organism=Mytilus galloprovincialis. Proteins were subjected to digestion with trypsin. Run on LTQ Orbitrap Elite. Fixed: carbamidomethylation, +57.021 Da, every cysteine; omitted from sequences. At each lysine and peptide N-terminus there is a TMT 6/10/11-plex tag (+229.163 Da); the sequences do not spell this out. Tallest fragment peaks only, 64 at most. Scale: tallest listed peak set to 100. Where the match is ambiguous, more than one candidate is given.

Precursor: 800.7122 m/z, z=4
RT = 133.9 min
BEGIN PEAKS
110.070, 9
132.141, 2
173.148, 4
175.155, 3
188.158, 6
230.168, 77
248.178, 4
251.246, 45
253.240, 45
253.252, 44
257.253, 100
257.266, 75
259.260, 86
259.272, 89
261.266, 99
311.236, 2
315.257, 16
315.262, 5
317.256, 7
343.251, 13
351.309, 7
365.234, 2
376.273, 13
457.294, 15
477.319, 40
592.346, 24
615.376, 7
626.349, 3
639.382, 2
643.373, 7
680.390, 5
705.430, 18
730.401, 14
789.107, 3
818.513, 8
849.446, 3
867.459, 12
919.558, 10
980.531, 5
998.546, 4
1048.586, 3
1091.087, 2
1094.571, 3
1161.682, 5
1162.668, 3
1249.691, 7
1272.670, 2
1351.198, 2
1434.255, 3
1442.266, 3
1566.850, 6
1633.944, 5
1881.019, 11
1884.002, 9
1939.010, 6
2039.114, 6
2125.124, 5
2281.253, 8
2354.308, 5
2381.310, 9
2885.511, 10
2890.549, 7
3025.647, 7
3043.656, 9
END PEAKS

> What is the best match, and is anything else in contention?
INWSHLNKDKDLETIIDTK 0.99

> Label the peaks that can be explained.
intact tag 230.168, y2 477.319, y3 592.346, y4 705.430, a1 315.257, b2 457.294, b4 730.401, y1 376.273, b1 343.251, b5 867.459, y6 919.558, imm H 110.070, y5 818.513, b13 2281.253, b3 643.373, a3 615.376, b11+++ 680.390, y8 1161.682, b3-NH3 626.349, b5-H2O 849.446

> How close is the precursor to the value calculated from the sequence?
Since the calculated m/z is 800.7179, the error works out to -7.1 ppm.